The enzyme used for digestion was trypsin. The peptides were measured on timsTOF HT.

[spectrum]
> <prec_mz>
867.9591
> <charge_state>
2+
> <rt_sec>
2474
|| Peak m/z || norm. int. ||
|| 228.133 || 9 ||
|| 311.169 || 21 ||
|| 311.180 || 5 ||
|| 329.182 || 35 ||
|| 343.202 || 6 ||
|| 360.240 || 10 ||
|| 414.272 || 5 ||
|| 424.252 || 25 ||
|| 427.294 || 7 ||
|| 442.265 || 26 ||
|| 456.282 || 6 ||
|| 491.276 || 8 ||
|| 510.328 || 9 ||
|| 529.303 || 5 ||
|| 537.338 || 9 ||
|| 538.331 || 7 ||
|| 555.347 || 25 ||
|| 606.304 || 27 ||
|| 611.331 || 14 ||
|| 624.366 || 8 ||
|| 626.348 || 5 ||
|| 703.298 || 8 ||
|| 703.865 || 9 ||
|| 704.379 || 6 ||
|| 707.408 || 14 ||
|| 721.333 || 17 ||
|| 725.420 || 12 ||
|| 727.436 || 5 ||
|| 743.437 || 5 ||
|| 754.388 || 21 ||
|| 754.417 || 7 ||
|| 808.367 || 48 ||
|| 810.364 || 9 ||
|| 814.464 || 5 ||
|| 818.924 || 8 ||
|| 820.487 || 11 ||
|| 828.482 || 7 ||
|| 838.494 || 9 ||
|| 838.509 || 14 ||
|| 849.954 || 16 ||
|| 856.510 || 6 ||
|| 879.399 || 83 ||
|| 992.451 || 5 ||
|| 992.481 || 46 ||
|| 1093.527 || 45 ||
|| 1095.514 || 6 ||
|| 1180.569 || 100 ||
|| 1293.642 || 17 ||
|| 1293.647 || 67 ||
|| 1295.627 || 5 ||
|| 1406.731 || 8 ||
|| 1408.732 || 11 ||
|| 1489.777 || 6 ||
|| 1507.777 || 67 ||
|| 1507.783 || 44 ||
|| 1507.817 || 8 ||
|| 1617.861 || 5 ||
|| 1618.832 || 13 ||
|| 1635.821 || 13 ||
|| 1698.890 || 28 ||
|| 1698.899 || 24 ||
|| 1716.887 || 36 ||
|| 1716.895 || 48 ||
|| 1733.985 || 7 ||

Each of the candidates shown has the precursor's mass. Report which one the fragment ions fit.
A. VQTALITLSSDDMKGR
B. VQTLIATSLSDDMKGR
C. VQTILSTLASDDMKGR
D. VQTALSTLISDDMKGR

C, i.e. VQTILSTLASDDMKGR. How many b and y ions does each candidate match? 13 for A, 18 for B, 21 for C and 13 for D.

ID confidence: near certain
Marked peaks:
  228.13 b2
  311.17 b3-H2O
  329.18 b3
  360.24 y3
  414.27 a4
  424.25 b4-H2O
  442.27 b4
  456.28 int QTIL
  491.28 y4
  537.34 b5-H2O
  538.33 b5-NH3
  555.35 b5
  606.30 y5
  624.37 b6-H2O
  703.87 y13++
  721.33 y6
  725.42 b7-H2O
  743.44 b7
  754.39 y14++
  808.37 y7
  838.51 b8-H2O
  856.51 b8
  879.40 y8
  992.48 y9
  1093.53 y10
  1180.57 y11
  1293.65 y12
  1406.73 y13
  1489.78 y14-H2O
  1507.78 y14
  1618.83 y15-NH3
  1635.82 y15